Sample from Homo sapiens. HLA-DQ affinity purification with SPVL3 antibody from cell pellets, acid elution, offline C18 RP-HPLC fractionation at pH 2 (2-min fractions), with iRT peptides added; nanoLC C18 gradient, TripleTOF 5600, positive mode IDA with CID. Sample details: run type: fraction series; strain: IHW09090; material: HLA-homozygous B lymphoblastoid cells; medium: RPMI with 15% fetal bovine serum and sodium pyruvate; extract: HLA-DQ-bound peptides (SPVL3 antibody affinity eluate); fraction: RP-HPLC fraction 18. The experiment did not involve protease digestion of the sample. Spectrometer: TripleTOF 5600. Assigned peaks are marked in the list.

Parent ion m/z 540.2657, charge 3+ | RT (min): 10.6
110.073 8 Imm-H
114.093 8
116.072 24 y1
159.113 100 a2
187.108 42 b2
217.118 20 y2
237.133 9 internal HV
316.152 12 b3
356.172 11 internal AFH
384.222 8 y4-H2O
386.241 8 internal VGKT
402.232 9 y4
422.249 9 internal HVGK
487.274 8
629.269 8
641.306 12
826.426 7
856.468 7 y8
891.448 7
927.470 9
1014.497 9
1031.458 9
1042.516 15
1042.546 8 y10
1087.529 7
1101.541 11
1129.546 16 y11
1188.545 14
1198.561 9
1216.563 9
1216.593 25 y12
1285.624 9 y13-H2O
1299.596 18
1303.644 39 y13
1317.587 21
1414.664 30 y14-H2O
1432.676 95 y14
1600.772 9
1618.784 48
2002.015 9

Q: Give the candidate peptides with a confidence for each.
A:
  SVESSSGEAFHVGKTP (prob. 0.99)

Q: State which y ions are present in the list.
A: y1, y2, y4, y8, y10, y11, y12, y13 and y14.

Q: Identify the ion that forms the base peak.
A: m/z 159.113 is identified as a2, representing the first 2 residues (SV), charge 1+, minus CO.

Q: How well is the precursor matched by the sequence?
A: m/z calculated: 540.2618. Resulting error: +7.3 ppm.

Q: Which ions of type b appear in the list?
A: b2 and b3.